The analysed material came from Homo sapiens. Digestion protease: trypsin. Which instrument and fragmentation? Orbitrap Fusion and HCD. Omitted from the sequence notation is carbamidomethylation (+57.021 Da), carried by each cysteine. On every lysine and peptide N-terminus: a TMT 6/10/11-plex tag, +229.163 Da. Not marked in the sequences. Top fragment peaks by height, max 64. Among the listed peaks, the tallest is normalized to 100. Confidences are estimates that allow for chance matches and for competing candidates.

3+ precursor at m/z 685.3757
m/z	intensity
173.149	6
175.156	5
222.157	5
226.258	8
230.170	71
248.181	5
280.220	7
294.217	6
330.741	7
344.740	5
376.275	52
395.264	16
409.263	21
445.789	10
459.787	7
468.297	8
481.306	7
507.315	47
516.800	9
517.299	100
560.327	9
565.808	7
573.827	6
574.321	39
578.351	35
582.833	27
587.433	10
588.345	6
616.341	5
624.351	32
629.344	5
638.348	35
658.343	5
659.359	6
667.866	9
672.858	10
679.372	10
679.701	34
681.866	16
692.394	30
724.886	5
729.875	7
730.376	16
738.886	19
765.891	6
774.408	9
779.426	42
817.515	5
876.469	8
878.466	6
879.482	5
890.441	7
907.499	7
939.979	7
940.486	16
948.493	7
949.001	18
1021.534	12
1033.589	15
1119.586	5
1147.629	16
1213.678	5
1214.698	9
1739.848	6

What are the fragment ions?
y1	376.275
y2	507.315
y3	578.351
y4	692.394
y5	779.426
y7	1021.534
b1(2+)	294.217
b2(2+)	344.740
b3	817.515
b3(2+)	409.263
b4(2+)	459.787
b5	1033.589
b5(2+)	517.299
b6	1147.629
b6(2+)	574.321
b7(2+)	638.348
b8(2+)	681.866
b9(2+)	738.886
b10(2+)	774.408
b6-NH3(2+)	565.808
b7-H2O(2+)	629.344
b8-H2O(2+)	672.858
b9-H2O(2+)	729.875
b9-NH3(2+)	730.376
b10-NH3(2+)	765.891
parent-H2O(3+)	679.372
parent-NH3(3+)	679.701
cleaved tag	230.170

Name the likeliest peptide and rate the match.
KTETDNQSNAMK, high